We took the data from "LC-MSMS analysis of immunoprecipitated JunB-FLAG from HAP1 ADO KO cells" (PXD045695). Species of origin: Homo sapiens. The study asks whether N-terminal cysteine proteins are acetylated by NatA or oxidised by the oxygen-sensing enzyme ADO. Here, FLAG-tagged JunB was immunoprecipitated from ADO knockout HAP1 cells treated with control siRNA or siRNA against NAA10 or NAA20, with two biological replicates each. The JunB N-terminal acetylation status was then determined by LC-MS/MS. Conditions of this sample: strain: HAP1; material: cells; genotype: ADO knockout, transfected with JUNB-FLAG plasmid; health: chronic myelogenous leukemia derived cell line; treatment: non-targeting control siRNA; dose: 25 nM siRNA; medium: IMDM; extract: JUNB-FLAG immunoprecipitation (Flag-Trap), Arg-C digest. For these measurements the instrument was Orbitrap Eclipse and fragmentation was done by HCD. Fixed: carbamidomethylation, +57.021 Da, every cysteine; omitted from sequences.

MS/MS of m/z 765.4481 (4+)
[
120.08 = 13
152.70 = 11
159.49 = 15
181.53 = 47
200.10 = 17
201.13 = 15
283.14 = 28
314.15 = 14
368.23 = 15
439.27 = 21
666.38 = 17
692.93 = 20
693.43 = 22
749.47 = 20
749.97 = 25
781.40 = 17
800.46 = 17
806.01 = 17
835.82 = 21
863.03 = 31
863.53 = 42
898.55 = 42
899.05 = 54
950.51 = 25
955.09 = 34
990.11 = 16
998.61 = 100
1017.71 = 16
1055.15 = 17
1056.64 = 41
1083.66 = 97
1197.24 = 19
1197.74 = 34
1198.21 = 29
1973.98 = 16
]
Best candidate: GPQLAAQNLGISLANLLLSKGAKNILDVAR (90%)
Formula: C135H236N40O40; Theoretical neutral mass: 3057.7663 Da; Share of listed intensity explained: 74%; Cleavages seen: 13 of 29; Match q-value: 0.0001; From protein: Porphobilinogen deaminase (HMBS, P08397); Location: 326-355; Neutral mass: 3057.763 Da
Ions assigned: {"998.61": "y19(2+)", "1083.66": "y21(2+)", "899.05": "y17(2+) M+1", "898.55": "y17(2+)", "863.53": "y16(2+) M+1", "1056.64": "y10", "1197.74": "y23(2+) M+1", "955.09": "y18(2+)", "863.03": "y16(2+)", "283.14": "b3", "950.51": "b10", "749.97": "y14(2+) M+1", "693.43": "y13(2+) M+1", "749.47": "y14(2+)", "692.93": "y13(2+)", "1197.24": "y23(2+)", "800.46": "y7", "806.01": "y15(2+)", "1055.15": "y20(2+)", "200.10": "internal AQ", "201.13": "internal IS", "314.15": "internal AQN"}